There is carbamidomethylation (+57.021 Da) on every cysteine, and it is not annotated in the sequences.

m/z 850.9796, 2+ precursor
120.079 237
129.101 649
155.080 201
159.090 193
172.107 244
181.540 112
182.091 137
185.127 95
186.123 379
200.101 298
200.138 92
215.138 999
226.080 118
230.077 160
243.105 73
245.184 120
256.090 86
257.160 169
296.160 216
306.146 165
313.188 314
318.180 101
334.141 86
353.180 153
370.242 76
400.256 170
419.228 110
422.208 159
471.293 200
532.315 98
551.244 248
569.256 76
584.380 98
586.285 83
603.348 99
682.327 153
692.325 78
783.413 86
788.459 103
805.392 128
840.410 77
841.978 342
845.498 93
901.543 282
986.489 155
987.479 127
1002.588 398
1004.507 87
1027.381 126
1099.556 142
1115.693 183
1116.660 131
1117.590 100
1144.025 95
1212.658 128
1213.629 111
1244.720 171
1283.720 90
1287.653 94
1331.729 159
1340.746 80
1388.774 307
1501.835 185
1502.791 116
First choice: QALGSEITGFLLAGKPV
Confidence in the match: near certain, 99%
Modifications: none | Monoisotopic mass: 1699.9509 Da | Share of listed intensity explained: 63% | Source protein: Secretoglobin family 1D member 1 (SCGB1D1, O95968) | Residues: 25-41 | Organism: Homo sapiens | Precursor neutral mass: 1699.945 Da | Order not fixed by the main ion series: Q1-A2, G4-S5, G9-F10, G14-K15, P16-V17
Fragment annotation:
- y2, 215.138
- y4, 400.256
- y5, 471.293
- y6, 584.380
- y9, 901.543
- y10, 1002.588
- y11, 1115.693
- y12, 1244.720
- y14, 1388.774
- y15, 1501.835
- b2, 200.101
- b3, 313.188
- b6, 586.285
- b10, 1004.507
- b11, 1117.590
- b2-H2O, 182.091
- b3-NH3, 296.160
- b4-NH3, 353.180
- b6-NH3, 569.256
- b9-NH3, 840.410
- b10-H2O, 986.489
- b10-NH3, 987.479
- b12-H2O, 1212.658
- b12-NH3, 1213.629
- b13-H2O, 1283.720
- b14-H2O, 1340.746
- a2, 172.107
- parent-H2O++, 841.978
- int. AL, 185.127
- int. GK, 186.123
- int. AGK, 257.160
- int. TGF, 306.146
- int. GFL, 318.180
- int. ITGF, 419.228
- F immonium, 120.079

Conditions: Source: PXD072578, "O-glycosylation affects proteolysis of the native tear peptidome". Origin (species): Homo sapiens. Sample details: material: tear fluid; extract: endogenous peptides (10 kDa filtrate). Prep note: protease digestion skipped. MS/MS on Orbitrap Eclipse, fragmentation by HCD.